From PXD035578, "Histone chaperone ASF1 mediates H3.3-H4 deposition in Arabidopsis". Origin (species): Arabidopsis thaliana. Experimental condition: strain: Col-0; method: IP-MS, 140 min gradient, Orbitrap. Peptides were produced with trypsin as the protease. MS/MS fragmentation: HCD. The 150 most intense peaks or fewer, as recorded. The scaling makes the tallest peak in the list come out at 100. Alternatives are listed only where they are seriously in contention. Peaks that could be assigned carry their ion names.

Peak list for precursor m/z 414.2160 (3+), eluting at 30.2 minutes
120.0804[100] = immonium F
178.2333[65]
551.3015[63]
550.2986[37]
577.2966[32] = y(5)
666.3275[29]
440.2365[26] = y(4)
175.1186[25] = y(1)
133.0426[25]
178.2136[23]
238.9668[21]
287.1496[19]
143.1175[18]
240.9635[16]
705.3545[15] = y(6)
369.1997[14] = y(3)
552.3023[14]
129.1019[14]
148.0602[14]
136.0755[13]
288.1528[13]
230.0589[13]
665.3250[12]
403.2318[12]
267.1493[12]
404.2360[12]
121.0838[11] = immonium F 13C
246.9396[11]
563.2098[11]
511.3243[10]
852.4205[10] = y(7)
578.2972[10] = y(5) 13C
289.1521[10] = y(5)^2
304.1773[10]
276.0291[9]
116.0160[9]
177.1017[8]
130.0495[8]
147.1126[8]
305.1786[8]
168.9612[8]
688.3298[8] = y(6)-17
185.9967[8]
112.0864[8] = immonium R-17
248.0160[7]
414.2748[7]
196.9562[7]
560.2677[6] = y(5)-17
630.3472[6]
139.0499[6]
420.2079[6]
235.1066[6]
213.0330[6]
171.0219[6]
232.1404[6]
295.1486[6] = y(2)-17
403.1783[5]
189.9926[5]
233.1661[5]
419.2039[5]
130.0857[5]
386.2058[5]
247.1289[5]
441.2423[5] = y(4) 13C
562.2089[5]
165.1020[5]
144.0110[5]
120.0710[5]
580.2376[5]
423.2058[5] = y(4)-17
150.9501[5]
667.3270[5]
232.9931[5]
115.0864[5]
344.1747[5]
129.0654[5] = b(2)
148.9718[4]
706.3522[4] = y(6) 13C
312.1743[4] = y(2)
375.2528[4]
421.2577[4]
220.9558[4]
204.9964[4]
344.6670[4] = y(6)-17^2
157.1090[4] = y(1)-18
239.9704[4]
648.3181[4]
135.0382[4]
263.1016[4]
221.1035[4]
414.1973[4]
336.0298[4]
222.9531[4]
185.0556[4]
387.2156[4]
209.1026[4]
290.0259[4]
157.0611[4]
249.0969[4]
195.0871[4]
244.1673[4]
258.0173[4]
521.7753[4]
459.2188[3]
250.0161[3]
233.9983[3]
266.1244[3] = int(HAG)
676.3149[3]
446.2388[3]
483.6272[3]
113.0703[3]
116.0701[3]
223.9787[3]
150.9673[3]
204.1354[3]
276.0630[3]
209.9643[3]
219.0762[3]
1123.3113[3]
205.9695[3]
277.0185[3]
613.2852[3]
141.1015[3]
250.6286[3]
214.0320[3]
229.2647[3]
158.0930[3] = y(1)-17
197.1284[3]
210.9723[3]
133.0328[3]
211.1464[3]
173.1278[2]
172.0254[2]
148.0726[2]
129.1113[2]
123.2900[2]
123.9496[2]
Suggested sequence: AGLFFQHAGHR
Match confidence: near certain
Chemical formula: C57H81N19O13
Precursor error: +0.0 ppm
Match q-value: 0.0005
Species: Arabidopsis thaliana
Peptide ends: one end was not made by the enzyme
Stretches of unproven order: A1-G2, L3-F4